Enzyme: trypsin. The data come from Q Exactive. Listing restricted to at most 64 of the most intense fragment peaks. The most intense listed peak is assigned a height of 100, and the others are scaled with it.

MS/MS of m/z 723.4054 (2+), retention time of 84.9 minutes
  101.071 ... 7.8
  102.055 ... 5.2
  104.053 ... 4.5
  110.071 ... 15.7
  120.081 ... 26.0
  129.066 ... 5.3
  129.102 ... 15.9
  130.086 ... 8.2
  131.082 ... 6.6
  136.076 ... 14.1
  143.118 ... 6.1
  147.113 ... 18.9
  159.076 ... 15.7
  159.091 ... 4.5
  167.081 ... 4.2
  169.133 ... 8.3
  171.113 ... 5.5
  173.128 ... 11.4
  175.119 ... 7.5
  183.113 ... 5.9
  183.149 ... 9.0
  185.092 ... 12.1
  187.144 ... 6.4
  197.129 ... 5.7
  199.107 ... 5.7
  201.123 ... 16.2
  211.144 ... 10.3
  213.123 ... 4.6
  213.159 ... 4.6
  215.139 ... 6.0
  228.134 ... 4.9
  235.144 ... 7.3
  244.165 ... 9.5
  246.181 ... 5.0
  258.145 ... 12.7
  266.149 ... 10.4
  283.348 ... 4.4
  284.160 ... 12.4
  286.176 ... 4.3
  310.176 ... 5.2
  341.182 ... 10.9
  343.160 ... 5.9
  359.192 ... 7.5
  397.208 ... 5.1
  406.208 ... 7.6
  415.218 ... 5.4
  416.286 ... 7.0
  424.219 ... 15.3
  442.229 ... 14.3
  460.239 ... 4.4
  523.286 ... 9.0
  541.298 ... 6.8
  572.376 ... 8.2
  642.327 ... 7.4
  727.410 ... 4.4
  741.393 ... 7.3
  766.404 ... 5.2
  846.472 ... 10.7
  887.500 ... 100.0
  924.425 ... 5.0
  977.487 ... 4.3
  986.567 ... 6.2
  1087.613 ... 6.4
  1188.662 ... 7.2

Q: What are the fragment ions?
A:
147.113,y1 +K
246.181,y2 +V
416.286,y4 +GL
572.376,y6 +GV
887.500,y9 +PSM
986.567,y10 +V
1087.613,y11 +T
1188.662,y12 +T
159.076,b2 +SA
258.145,b3 +V
359.192,b4 +T
460.239,b5 +T
129.102,y1-H2O
130.086,y1-NH3
341.182,b4-H2O
442.229,b5-H2O
541.298,b6-H2O
131.082,a2
143.118,internal AV-CO
167.081,internal PS-H2O
169.133,internal VP-CO
171.113,internal AV
173.128,internal VT-CO
183.113,internal VT-H2O
185.092,internal PS
197.129,internal VP
201.123,internal VT
213.159,internal LV
266.149,internal VPS-H2O
284.160,internal VPS
104.053,M immonium

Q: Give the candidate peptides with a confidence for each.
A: SAVTTVPSMGVGLVK
Probability: 99%

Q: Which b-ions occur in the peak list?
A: b2, b3, b4 and b5.

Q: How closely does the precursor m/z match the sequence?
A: Since the calculated m/z is 723.4053, the error works out to +0.2 ppm.